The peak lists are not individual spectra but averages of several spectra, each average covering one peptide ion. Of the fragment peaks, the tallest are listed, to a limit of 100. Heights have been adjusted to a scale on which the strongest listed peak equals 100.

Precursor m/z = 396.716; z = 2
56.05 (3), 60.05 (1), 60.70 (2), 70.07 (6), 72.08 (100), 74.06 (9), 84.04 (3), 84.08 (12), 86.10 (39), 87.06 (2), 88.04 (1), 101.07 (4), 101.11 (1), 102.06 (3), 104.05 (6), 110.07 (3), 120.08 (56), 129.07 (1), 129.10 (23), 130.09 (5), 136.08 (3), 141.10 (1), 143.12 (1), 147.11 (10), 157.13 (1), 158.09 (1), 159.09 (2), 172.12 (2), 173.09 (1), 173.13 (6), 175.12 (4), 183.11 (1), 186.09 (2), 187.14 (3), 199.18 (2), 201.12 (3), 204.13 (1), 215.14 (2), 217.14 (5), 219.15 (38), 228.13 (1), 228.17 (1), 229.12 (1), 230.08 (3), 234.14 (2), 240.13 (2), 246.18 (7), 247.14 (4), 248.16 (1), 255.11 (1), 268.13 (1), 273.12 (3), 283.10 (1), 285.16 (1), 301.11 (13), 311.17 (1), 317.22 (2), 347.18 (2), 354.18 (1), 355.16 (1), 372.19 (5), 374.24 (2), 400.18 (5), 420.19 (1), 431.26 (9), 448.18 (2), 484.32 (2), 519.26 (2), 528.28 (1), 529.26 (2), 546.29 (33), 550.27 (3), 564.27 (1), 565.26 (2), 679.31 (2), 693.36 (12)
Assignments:
y(1) 147.11
y(2) 246.18
y(3) 317.22
y(4) 374.24
y(5) 431.26
y(6) 546.29
y(7) 693.36
y(7)^2+ 347.18
b(2) 247.14
y(1)-H2O 129.10
y(1)-NH3 130.09
y(2)-H2O 228.17
a(2) 219.15
internal GA-CO 101.07
internal GA 129.07
internal GGA 186.09
internal GAV 228.13
internal N[Deamidated]GG 230.08
internal GGAV 285.16
internal N[Deamidated]GGA 301.11
imm V 72.08
imm K-NH3 84.08
imm K 101.11
imm F 120.08
Candidate peptides:
1. VFN[Deamidated]GGAVK - high
Modifications: deamidation on N3; Monoisotopic mass: 791.4178 Da; Matched intensity: 68%; Protein match: D-methionine-binding lipoprotein MetQ (metQ, P28635); Organism: Escherichia coli; Stretches of unproven order: none

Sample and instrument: Sample organism: Escherichia coli. Fragmentation technique: HCD.